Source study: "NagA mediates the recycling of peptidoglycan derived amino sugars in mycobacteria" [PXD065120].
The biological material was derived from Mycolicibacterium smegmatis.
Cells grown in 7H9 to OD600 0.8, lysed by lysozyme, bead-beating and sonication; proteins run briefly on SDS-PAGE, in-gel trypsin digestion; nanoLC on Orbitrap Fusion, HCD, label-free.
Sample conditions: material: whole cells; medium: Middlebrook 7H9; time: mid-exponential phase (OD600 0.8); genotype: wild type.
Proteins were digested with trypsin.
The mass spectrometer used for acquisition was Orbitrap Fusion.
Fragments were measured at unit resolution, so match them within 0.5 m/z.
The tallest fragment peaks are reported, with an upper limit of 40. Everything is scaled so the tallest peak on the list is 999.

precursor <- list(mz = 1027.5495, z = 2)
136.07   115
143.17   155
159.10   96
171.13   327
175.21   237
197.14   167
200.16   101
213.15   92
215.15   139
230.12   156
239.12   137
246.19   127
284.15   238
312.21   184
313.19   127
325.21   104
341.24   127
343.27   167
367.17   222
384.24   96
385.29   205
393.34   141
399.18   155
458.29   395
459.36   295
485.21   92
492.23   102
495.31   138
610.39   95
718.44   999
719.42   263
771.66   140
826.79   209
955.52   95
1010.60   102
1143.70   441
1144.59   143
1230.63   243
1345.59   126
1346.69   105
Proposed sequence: AVLTQPVDSPQSIPEVFAR
Reliability: 0.99
Could also be: none
Elemental formula: C92H148N24O29
Theoretical neutral mass: 2053.0844 Da
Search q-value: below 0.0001
Observed mass: 2053.084 Da
Residues whose order the peaks leave open: A1-V2, P10-I13, P14-E15
Fragment ions: [(143.17, "a2"), (171.13, "b2"), (175.21, "y1"), (246.19, "y2"), (284.15, "b3"), (367.17, "b4-H2O"), (385.29, "b4"), (393.34, "y3"), (492.23, "y4"), (495.31, "b5-H2O"), (610.39, "b6"), (718.44, "y6"), (719.42, "y6 isotope"), (771.66, "y14 2+"), (1143.70, "y10"), (1144.59, "y10 isotope"), (1230.63, "y11"), (1345.59, "y12"), (1346.69, "y12 isotope")]